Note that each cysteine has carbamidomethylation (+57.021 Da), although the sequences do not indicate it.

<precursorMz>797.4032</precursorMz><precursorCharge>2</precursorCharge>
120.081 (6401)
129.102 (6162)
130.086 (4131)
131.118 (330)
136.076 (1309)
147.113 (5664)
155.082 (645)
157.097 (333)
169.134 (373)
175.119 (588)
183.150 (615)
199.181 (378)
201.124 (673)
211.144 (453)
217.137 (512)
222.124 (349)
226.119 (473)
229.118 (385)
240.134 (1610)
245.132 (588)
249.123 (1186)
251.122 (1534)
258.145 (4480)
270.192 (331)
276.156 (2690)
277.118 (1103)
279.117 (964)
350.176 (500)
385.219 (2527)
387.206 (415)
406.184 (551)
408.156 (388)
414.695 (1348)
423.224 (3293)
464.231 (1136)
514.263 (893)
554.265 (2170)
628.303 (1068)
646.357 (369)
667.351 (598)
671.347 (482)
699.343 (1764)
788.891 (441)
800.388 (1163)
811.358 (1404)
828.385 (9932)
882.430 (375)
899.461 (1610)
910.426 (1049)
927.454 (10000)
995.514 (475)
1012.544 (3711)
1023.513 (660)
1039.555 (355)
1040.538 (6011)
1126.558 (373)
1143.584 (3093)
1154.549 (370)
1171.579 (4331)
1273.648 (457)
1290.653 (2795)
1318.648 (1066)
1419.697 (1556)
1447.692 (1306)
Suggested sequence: RLDENAEVIMFEK, 99%
Modifications: none
Molecular formula: C69H112N18O23S
Monoisotopic mass: 1592.7868 Da
Explained intensity: 91%
Cleavages seen: 11 of 12
Protein: Coenzyme A disulfide reductase, putative (TDE_0153, Q73RD6)
Protein's organism: Treponema denticola
Precursor neutral mass: 1592.792 Da
Residues the ladder does not order: R1-L2
Marked peaks: 147.113 y1, 276.156 y2, 423.224 y3, 554.265 y4, 667.351 y5, 270.192 b2, 385.219 b3, 514.263 b4, 628.303 b5, 699.343 b6, 350.176 b6^2+, 828.385 b7, 414.695 b7^2+, 927.454 b8, 464.231 b8^2+, 1040.538 b9, 1171.579 b10, 1318.648 b11, 1447.692 b12, 129.102 y1-18, 130.086 y1-17, 258.145 y2-18, 1419.697 y12-18, 811.358 b7-17, 406.184 b7-17^2+, 910.426 b8-17, 1023.513 b9-17, 1154.549 b10-17, 671.347 a6, 800.388 a7, 899.461 a8, 1012.544 a9, 1143.584 a10, 1290.653 a11, 788.891 precursor-17^2+, 201.124 int. LD-28, 217.137 int. IM-28, 229.118 int. LD, 245.132 int. IM, 249.123 int. FE-28, 251.122 int. MF-28, 277.118 int. FE, 279.117 int. MF, 408.156 int. MFE, 120.081 immonium F

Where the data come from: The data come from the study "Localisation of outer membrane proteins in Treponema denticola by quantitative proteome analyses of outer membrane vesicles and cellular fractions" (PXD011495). organism=Treponema denticola ATCC 35405. Sample conditions: strain: ATCC 35405. Digestion of the proteins employed trypsin. Recorded with HCD fragmentation (instrument: Q Exactive).